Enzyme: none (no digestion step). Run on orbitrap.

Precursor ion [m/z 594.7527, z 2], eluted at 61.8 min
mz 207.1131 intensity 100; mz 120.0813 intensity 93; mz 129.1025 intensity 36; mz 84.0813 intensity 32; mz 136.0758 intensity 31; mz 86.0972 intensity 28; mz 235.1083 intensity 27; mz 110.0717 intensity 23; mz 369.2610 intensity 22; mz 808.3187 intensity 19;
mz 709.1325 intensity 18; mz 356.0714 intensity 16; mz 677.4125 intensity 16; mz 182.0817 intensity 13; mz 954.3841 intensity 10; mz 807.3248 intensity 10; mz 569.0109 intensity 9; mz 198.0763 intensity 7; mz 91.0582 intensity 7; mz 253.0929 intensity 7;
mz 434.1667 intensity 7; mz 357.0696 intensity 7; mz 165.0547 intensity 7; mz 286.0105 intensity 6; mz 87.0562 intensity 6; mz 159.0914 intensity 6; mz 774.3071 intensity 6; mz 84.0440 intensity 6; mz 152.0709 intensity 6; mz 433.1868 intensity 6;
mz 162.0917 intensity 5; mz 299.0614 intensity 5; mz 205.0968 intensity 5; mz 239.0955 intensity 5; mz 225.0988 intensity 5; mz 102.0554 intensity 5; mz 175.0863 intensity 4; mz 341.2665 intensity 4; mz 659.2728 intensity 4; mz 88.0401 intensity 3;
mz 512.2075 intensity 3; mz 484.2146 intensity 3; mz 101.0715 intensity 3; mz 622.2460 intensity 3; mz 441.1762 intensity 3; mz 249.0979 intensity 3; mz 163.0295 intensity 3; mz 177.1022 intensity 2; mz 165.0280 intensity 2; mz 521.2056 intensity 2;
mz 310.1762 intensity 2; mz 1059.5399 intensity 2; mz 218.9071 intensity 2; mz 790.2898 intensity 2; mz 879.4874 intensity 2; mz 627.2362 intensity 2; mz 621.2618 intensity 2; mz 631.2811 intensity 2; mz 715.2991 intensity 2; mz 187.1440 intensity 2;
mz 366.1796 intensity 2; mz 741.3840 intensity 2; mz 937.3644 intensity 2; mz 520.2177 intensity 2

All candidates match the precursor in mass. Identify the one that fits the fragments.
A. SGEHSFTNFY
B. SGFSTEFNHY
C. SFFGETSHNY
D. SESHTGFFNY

Select C (SFFGETSHNY). b and y ions matched to peaks: 1 for A, 2 for B, 7 for C and 2 for D.

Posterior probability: 99%
Fragment matches: y1 (182.0817) | y3 (433.1868) | y4 (520.2177) | y5 (621.2618) | y7 (807.3248) | y8 (954.3841) | b2 (235.1083) | y7-NH3 (790.2898) | y8-NH3 (937.3644) | a2 (207.1131) | int. FG-CO (177.1022) | int. FG (205.0968) | int. SH (225.0988) | Imm-E-H2O (84.0440) | Imm-N (87.0562) | Imm-E (102.0554) | Imm-H (110.0717) | Imm-F (120.0813) | Imm-Y (136.0758)